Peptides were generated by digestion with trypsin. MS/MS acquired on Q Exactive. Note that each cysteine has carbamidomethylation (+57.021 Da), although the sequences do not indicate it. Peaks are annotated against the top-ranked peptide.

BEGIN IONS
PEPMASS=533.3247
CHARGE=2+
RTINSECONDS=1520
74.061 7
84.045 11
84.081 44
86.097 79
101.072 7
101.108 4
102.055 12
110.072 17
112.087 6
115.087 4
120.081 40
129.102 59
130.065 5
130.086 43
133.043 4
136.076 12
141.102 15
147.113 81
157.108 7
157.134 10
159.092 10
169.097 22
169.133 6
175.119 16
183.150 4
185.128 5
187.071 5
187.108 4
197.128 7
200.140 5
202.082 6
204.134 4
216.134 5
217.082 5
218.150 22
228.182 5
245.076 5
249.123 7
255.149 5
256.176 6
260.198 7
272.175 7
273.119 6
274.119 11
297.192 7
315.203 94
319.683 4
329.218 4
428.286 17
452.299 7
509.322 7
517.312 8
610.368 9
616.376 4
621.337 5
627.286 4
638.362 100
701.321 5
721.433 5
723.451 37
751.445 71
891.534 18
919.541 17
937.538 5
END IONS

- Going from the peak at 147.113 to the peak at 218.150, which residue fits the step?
  Difference 71.037, in line with alanine (A) (residue mass 71.037).

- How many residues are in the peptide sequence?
  10 residues.

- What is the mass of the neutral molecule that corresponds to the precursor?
  1064.635 Da [(m/z − 1.00728) × 2].

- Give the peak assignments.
  147.11 y1, 218.15 y2, 315.20 y3, 428.29 y4, 256.18 b2, 452.30 b4, 509.32 b5, 638.36 b6, 319.68 b6^2, 751.45 b7, 919.54 b9, 129.10 y1-18, 130.09 y1-17, 200.14 y2-18, 297.19 y3-18, 891.53 y9-18, 621.34 b6-17, 228.18 a2, 610.37 a6, 723.45 a7, 141.10 internal PA-28, 169.10 internal PA, 169.13 internal VP-28, 187.07 internal GE, 197.13 internal VP, 84.05 E-18 immonium, 84.08 K-17 immonium, 86.10 L/I immonium, 101.11 K immonium, 102.06 E immonium, 112.09 R-17 immonium

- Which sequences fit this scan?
  RVPVGELPAK 99%

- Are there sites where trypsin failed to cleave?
  The enzyme failed to cut after R1, giving a count of 1.

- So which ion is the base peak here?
  The identity of the m/z 638.362 peak is b6: the first 6 residues (RVPVGE), charge 1+.

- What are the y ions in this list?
  y1, y2, y3 and y4.